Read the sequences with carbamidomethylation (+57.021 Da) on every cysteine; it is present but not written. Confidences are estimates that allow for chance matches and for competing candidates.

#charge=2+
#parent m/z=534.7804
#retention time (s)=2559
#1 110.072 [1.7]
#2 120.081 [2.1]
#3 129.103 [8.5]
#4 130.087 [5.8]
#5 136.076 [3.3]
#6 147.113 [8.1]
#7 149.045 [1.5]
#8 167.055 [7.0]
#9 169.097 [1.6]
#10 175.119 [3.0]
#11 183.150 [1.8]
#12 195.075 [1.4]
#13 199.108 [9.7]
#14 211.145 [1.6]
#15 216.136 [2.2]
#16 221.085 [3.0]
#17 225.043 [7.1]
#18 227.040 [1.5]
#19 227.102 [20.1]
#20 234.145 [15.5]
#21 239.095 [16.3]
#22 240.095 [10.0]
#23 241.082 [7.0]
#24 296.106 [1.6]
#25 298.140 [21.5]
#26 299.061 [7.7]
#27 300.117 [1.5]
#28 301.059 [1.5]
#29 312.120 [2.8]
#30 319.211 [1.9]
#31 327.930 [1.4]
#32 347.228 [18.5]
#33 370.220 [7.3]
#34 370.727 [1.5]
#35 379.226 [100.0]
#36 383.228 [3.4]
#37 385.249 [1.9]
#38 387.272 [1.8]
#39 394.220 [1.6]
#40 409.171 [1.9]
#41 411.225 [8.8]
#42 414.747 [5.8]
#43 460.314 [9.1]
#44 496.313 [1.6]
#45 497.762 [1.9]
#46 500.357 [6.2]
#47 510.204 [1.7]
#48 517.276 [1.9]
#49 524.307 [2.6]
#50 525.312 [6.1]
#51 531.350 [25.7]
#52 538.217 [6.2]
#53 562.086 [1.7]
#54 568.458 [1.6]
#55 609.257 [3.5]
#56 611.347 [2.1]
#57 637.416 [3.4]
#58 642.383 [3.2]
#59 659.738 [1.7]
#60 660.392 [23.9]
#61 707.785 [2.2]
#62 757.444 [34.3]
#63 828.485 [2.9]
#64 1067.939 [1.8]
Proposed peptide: (pyro)-QEAPEAILSK 99%
Elemental formula: C47H77N11O17
Mass error: -3.4 ppm
Bonds covered: 8 of 9
Neutral mass: 1067.546 Da
Residues whose order the peaks leave open: Q1-E2
Peak assignments:
y1-H2O: 129.103
y1-NH3: 130.087
y1: 147.113
internal AP: 169.097
internal PE-CO: 199.108
y2-H2O: 216.136
internal PE: 227.102
y2: 234.145
b2: 241.082
internal EAP: 298.140
b3: 312.120
y3: 347.228
y7-H2O^2+: 370.220
y7^2+: 379.226
b4: 409.171
internal PEAI: 411.225
y8^2+: 414.747
y4: 460.314
internal PEAIL: 524.307
y5: 531.350
b5: 538.217
b6: 609.257
y6-H2O: 642.383
y6: 660.392
y7: 757.444
y8: 828.485

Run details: organism=Homo sapiens. MS/MS fragmentation: HCD.